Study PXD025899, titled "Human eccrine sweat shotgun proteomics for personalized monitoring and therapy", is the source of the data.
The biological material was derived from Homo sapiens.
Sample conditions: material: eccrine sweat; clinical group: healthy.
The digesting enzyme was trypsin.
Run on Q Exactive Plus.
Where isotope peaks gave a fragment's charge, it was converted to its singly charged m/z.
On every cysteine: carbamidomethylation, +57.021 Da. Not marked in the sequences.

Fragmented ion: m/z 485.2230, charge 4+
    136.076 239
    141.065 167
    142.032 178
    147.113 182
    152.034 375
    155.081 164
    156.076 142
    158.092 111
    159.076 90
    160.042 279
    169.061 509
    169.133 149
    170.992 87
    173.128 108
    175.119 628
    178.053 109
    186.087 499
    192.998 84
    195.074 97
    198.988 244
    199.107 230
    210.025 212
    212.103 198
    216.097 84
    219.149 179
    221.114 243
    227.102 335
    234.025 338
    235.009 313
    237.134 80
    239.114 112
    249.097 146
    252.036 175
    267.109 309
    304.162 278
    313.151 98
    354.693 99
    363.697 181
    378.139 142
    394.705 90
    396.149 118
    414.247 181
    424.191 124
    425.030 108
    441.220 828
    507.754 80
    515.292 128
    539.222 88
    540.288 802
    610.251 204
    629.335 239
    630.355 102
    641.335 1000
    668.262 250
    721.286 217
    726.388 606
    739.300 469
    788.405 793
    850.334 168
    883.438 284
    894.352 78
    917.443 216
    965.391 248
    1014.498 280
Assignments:
175.12  y1 +R
304.16  y2 +E
441.22  y3 +H
221.11  y3++
540.29  y4 +V
641.34  y5 +T
788.41  y6 +F
394.71  y6++
917.44  y7 +E
1014.50  y8 +P
507.75  y8++
186.09  b2 +GQ
424.19  y3-NH3
169.06  b2-NH3
239.11  b3-H2O
158.09  a2
199.11  int(EP-CO)
216.10  int(SQ)
227.10  int(EP)
237.13  int(VH)
249.10  int(HE-H2O)
267.11  int(HE)
378.14  int(HEE-H2O)
396.15  int(HEE)
Leading candidate: GQAGSQHEEPEFTVHER
P(correct): 0.99
PTMs: none
Molecular formula: C81H120N26O30
Monoisotopic mass: 1936.8664 Da
Error: -1.8 ppm
Bonds covered: 9 of 16
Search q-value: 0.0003
Organism: Homo sapiens
Observed mass: 1936.863 Da